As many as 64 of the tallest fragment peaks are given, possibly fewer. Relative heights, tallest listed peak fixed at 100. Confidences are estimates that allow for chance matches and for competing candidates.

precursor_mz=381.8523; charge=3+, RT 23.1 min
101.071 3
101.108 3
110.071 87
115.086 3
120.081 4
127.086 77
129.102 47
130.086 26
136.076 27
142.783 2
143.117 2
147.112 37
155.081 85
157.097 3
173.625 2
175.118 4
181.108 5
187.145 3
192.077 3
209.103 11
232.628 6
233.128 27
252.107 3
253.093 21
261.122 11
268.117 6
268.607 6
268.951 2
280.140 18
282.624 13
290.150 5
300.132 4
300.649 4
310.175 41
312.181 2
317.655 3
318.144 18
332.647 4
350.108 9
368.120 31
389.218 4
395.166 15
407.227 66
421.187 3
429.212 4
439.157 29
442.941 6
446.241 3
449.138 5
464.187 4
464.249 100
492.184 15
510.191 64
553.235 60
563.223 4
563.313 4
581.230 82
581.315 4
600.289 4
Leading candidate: AAHN(deam)DAVGPYK
Assignment confidence: 0.98
Mods: deamidation on N4; Formula: C50H74N14O17; Calculated mass: 1142.5356 Da; Precursor mass error: -0.5 ppm; Matched intensity: 90%; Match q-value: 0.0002; Observed mass: 1142.535 Da; Order not fixed by the main ion series: A1-H3
Assignments: 464.249 y4; 110.071 Imm-H; 155.081 internal GP; 581.230 b6; 127.086 internal GP-CO; 407.227 y3; 510.191 b5; 553.235 a6; 129.102 y1-H2O; 310.175 y2; 147.112 y1; 368.120 internal HN(deam)D; 439.157 internal AHN(deam)D; 136.076 Imm-Y; 233.128 internal PY-CO; 130.086 y1-NH3; 253.093 internal HN(deam); 280.140 b3; 318.144 internal GPY; 492.184 b5-H2O; 395.166 b4; 209.103 internal AH; 261.122 internal PY; 232.628 y4++; 181.108 internal AH-CO; 563.223 b6-H2O; 563.313 y5; 389.218 y3-H2O; 115.086 a2; 446.241 y4-H2O; 157.097 internal VG; 101.108 Imm-K

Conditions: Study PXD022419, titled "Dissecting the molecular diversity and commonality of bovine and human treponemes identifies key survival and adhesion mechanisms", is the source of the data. Recorded for this sample: material: cell pellet. Protease for the digest: trypsin. Instrument for these spectra: Q Exactive.